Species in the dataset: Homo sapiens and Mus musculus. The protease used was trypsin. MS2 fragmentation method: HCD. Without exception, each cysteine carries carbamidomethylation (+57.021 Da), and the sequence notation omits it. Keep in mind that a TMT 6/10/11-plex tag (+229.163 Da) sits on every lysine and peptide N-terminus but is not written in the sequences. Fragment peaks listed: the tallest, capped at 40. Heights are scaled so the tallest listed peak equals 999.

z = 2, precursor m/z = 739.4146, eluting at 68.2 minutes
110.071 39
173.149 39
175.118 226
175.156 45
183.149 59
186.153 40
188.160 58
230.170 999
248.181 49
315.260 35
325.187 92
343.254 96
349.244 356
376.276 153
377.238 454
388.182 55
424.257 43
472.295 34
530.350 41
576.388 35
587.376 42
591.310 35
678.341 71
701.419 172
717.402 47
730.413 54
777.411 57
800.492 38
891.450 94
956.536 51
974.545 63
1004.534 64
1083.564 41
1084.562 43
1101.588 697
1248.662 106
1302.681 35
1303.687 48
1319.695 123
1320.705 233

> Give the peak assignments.
* 230.17 = tag ion
* 1101.59 = y10
* 377.24 = b1
* 349.24 = a1
* 175.12 = y1
* 701.42 = b4
* 891.45 = y8
* 325.19 = int(PLN)
* 678.34 = y6
* 1004.53 = y9
* 974.55 = b7
* 777.41 = y7
* 388.18 = y3-NH3
* 730.41 = prec-H2O++
* 956.54 = b7-H2O
* 424.26 = int(PLNV)
* 1084.56 = y10-NH3
* 587.38 = b3
* 800.49 = b5
* 591.31 = y5

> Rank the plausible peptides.
FPLNVSSVTER
Assignment confidence: confident

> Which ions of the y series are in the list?
y1, y5, y6, y7, y8, y9 and y10.